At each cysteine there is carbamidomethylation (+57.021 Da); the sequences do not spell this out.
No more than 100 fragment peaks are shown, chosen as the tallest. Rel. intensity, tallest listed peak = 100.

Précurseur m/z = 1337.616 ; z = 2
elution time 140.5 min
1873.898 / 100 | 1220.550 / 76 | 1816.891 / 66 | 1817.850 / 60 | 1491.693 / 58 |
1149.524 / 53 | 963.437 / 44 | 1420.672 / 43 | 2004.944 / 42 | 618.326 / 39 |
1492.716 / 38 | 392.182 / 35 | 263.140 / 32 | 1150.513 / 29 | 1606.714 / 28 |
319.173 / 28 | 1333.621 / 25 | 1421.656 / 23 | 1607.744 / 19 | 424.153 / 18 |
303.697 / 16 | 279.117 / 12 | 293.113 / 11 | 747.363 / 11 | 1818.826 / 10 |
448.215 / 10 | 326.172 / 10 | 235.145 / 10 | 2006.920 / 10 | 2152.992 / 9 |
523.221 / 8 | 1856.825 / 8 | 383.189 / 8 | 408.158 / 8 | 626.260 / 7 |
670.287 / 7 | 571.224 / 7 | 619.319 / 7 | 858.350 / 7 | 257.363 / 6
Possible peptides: {"VYEMFMGPLDASIAWSEEGLEGSR": "99%"}
Modified residues: none | Chemical formula: C118H176N28O39S2 | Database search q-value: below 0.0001 | Protein match: Leucine--tRNA ligase (leuS, Q8DS85) | Protein positions: 635-658 | Protein's organism: Streptococcus mutans
Fragment assignments: a2+ (235.145); b2+ (263.140); int(MF) (279.117); int(YE) (293.113); y3+ (319.173); int(PLD) (326.172); int(GPLD) (383.189); b3+ (392.182); int(EMF) (408.158); int(YEM) (424.153); y4+ (448.215); b4+ (523.221); int(YEMF) (571.224); y6+ (618.326); b5+ (670.287); y7+ (747.363); b7+ (858.350); y9+ (963.437); y10+ (1149.524); y11+ (1220.550); y12+ (1333.621); y13+ (1420.672); y14+ (1491.693); y15+ (1606.714); y17+ (1816.891); y18+ (1873.898); y19+ (2004.944)

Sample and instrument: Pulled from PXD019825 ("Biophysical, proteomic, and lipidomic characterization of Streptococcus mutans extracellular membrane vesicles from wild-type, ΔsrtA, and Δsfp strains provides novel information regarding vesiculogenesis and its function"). The sample was prepared from Streptococcus mutans serotype C. Recorded for this sample: material: cytoplasmic membrane; medium: Terleckyj defined medium; genotype: sfp deletion. Proteolysis was carried out with trypsin. Instrument | Q Exactive HF.